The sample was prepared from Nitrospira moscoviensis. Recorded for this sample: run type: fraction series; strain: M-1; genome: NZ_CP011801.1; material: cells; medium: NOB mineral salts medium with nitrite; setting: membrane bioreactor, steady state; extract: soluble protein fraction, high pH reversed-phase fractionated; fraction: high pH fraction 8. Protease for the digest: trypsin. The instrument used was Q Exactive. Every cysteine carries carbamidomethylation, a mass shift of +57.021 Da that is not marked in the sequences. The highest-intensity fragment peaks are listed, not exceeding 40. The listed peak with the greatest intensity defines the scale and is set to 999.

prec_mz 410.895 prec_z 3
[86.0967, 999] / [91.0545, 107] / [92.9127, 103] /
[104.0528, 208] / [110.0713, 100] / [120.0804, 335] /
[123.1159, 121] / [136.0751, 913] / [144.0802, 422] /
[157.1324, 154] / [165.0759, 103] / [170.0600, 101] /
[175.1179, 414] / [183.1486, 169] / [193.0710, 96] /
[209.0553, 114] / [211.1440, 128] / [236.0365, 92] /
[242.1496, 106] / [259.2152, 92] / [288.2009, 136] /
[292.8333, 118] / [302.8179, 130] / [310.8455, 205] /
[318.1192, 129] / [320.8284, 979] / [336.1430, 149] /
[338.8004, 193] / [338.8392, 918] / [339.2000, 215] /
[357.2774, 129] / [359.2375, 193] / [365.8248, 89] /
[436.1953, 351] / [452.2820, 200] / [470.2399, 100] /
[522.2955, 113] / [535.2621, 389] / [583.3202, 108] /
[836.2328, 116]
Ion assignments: {"86.0967": "Imm-L/I", "104.0528": "Imm-M", "175.1179": "y1", "183.1486": "a2", "211.1440": "b2", "318.1192": "y2-NH3", "339.2000": "int PIQ", "436.1953": "y3", "452.2820": "b4", "470.2399": "int PIQM", "535.2621": "y4", "583.3202": "b5"}
Rank 1: LPIQMIVTCR (confidence 0.98)
Chemical formula: C53H95N15O14S2
Explained intensity: 35%
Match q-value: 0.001
Species: Nitrospira moscoviensis
Observed mass: 1229.663 Da